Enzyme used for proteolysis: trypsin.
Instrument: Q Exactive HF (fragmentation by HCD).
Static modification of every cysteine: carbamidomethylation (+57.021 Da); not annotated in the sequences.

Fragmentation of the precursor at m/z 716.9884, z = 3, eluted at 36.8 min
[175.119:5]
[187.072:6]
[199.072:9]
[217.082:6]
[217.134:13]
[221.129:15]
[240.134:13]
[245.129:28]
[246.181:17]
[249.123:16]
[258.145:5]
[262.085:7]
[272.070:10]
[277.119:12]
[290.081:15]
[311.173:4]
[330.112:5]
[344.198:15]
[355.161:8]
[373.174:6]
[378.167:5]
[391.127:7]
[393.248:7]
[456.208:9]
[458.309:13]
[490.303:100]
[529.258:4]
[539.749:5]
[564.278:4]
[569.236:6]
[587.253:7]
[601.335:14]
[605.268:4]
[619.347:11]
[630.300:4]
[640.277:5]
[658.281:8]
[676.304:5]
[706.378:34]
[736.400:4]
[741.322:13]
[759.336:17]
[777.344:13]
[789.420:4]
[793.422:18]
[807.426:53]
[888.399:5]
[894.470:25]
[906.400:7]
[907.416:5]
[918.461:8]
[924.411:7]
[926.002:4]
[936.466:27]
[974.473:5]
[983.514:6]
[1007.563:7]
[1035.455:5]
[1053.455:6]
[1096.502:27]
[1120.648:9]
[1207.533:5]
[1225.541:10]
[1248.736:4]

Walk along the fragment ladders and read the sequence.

The precursor at m/z 716.9884 with charge 3+ has a neutral mass of 2147.943 Da.

y-ion series, C-terminus onward, starting at 19.018 (water plus a proton):
y2 246.181: +227.163 = tentatively K + V, order unknown
y3 393.248: +147.067 = F
y4 490.303: +97.055 = P
y5 619.347: +129.044 = E
y6 706.378: +87.031 = S
y7 807.426: +101.048 = T
y8 936.466: +129.040 = E
y9 1096.502: +160.036 = C(+57.02)
y10 1225.541: +129.039 = E
The whole peptide (MH+) lies 923.41 above the last y ion, matching residues left unassigned

Reading the b ions from the N-terminus, with a proton (1.007) as the start:
b2 258.145: +257.138 = tentatively E + K, or R + T, order unknown
b3 373.174: +115.029 = D
b5 605.268: +232.094 = tentatively M + T, order unknown
b6 676.304: +71.036 = A
b7 777.344: +101.040 = T
b8 924.411: +147.067 = F
b9 1053.455: +129.044 = E

The steps fix <gap 257.138>D<gap 232.094>ATFECETSEPF<gap 227.163>, where a mass stands for residues that they leave open.

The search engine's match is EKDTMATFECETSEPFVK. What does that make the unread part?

EK weighs 257.138, for the gap of 257.138.
TM weighs 232.088, for the gap of 232.094.
VK weighs 227.163, for the gap of 227.163.
The whole peptide comes to 2147.939 Da, against 2147.943 measured.

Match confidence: 99%
Marked peaks: 490.303: y4 | 807.426: y7 | 706.378: y6 | 245.129: internal-PF | 1096.502: y9 | 936.466: y8 | 759.336: b7-H2O | 246.181: y2 | 249.123: internal-TF | 221.129: internal-TF-CO | 344.198: internal-PFV | 290.081: internal-EC | 601.335: y5-H2O | 777.344: b7 | 217.134: internal-PF-CO | 240.134: b2-H2O | 277.119: internal-FE | 619.347: y5 | 1225.541: y10 | 272.070: internal-EC-H2O | 456.208: b4-H2O | 199.072: internal-DT-H2O | 658.281: b6-H2O | 918.461: y8-H2O | 355.161: b3-H2O | 906.400: b8-H2O | 924.411: b8 | 391.127: internal-CET | 393.248: y3 | 587.253: b5-H2O | 262.085: internal-EC-CO | 373.174: b3 | 217.082: internal-DT | 1053.455: b9 | 539.749: y9-H2O^2 | 676.304: b6 | 1207.533: y10-H2O | 378.167: internal-TFE | 258.145: b2 | 1035.455: b9-H2O | 605.268: b5 | 789.420: y7-H2O